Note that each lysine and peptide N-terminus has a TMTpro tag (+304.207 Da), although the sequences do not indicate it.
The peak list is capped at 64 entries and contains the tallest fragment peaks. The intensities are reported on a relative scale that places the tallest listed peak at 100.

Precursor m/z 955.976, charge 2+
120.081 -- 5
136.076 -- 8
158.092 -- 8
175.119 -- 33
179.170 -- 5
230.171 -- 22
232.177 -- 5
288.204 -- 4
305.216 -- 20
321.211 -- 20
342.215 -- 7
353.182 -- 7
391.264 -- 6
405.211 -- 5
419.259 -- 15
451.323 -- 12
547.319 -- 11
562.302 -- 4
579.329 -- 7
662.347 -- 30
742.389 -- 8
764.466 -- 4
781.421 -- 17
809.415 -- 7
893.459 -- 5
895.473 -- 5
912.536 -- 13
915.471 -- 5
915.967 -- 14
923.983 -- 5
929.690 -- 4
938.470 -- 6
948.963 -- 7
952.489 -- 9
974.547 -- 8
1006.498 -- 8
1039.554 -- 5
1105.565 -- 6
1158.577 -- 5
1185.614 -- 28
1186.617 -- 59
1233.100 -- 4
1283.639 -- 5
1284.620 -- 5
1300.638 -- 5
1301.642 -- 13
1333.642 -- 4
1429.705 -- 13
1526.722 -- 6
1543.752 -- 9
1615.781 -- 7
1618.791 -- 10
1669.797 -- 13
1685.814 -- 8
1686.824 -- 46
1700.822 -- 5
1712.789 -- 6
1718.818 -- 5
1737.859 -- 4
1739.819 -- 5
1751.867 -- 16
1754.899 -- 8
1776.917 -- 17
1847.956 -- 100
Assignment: NQDFM[+15.9949]NVYYQIR (firm)
PTMs: oxidation on M5 | Calculated mass: 1909.9317 Da | Explained intensity: 32% | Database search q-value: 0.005 | Precursor neutral mass: 1909.937 Da | Stretches of unproven order: M5-V7, Y9-Q10
Marked peaks: 120.081 imm(F) | 136.076 imm(Y) | 158.092 y1-NH3 | 175.119 y1 | 288.204 y2 | 305.216 whole tag | 391.264 a1 | 419.259 b1 | 547.319 b2 | 562.302 y4-NH3 | 579.329 y4 | 662.347 b3 | 742.389 y5 | 781.421 a4 | 809.415 b4 | 923.983 p-CH4SO 2+ | 938.470 y7-NH3 | 1006.498 b6-CH4SO | 1105.565 b7-CH4SO | 1185.614 y9-CH4SO | 1300.638 y10-CH4SO | 1718.818 b11-H2O

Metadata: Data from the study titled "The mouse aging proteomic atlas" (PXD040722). The sample comes from Mus musculus. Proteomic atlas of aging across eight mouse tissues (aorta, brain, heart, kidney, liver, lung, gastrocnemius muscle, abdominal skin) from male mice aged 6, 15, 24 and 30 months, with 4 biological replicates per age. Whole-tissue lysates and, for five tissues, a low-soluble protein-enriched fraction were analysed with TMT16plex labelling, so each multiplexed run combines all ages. The sample: strain: C57BL/6J; genotype: wild type; mixed in run: ages 6, 15, 24 and 30 months. Protein digestion was performed with trypsin. These spectra were measured on Orbitrap Fusion Lumos.